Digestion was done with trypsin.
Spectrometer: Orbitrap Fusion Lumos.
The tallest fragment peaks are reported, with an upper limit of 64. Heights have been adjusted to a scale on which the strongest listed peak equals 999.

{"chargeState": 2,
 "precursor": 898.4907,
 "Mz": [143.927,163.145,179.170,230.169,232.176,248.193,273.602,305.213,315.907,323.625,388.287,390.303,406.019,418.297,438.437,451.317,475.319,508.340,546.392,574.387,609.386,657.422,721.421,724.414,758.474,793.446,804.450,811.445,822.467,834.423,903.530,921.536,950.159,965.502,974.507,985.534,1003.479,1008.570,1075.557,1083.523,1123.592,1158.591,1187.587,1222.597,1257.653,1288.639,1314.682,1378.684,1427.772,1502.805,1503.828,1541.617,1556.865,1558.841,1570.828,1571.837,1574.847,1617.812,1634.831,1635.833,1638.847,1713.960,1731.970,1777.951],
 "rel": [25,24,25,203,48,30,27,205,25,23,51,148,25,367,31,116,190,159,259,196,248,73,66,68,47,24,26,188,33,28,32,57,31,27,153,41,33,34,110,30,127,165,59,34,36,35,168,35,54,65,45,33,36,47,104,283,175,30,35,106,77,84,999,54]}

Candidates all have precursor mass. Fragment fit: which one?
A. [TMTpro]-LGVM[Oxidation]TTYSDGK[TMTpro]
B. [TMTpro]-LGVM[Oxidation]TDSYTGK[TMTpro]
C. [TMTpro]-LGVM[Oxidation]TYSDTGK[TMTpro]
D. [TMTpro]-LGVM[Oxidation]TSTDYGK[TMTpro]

The answer is C. Matched b and y ions: 12 for A, 14 for B, 17 for C and 12 for D.

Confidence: confident, 99%
Ion assignments:
| m/z | ion |
|---|---|
| 305.213 | cleaved tag |
| 390.303 | a1 |
| 418.297 | b1 |
| 451.317 | y1 |
| 475.319 | b2 |
| 508.340 | y2 |
| 546.392 | a3 |
| 574.387 | b3 |
| 609.386 | y3 |
| 657.422 | b4-CH4SO |
| 721.421 | b4 |
| 724.414 | y4 |
| 758.474 | b5-CH4SO |
| 811.445 | y5 |
| 822.467 | b5 |
| 921.536 | b6-CH4SO |
| 974.507 | y6 |
| 985.534 | b6 |
| 1008.570 | b7-CH4SO |
| 1075.557 | y7 |
| 1123.592 | b8-CH4SO |
| 1158.591 | y8-CH4SO |
| 1187.587 | b8 |
| 1222.597 | y8 |
| 1257.653 | y9-CH4SO |
| 1288.639 | b9 |
| 1314.682 | y10-CH4SO |
| 1378.684 | y10 |